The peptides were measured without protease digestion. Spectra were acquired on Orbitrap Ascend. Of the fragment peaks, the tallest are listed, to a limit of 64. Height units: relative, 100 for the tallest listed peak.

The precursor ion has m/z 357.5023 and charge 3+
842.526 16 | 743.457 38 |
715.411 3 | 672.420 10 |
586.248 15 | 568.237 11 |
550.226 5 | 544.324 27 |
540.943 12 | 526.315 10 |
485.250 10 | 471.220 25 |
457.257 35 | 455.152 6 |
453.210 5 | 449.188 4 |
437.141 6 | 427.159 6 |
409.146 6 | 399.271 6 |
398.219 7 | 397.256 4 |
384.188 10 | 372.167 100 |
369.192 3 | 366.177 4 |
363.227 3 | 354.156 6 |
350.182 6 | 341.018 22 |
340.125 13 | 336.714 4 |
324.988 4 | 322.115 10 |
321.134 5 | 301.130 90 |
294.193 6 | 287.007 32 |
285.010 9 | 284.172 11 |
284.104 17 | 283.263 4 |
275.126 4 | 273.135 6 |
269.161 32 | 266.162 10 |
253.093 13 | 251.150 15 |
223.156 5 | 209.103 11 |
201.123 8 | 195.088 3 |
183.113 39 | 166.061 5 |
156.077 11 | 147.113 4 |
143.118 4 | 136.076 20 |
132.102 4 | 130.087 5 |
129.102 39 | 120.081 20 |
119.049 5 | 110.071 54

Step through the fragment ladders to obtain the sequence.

Taking the precursor at m/z 357.5023 with its charge of 3+, we get a neutral mass of 1069.485 Da.

For the y series, read from the C-terminus and start from water plus a proton (19.018):
y1 132.102: +113.084 = L/I
y2 269.161: +137.059 = H
y3 384.188: +115.027 = D
y4 471.220: +87.032 = S
y5 586.248: +115.028 = D
Delta (MH+ - last y): 484.24 = residues left unassigned

b series, read from the N-terminus, beginning at a proton (1.007):
b2 301.130: +300.123 = possibly H + Y, or N + W
b3 372.167: +71.037 = A
b4 485.250: +113.083 = L/I

From these steps alone: (300.123 Da)ALDSDHL. Any L could be I.

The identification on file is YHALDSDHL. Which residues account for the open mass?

The gap of 300.123 is YH, calculated 300.122.
Whole peptide: calculated 1069.483 Da, measured 1069.485.

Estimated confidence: firm
Fragment ions: 372.17 b3; 301.13 b2; 110.07 imm(H); 457.26 a4; 269.16 y2; 471.22 y4; 136.08 imm(Y); 586.25 y5; 251.15 y2-H2O; 340.13 internal SDH; 253.09 internal DH; 209.10 internal HA; 568.24 y5-H2O; 322.12 internal SDH-H2O; 384.19 y3; 485.25 b4; 455.15 internal DSDH; 273.14 a2; 354.16 b3-H2O; 453.21 y4-H2O; 132.10 y1; 366.18 y3-H2O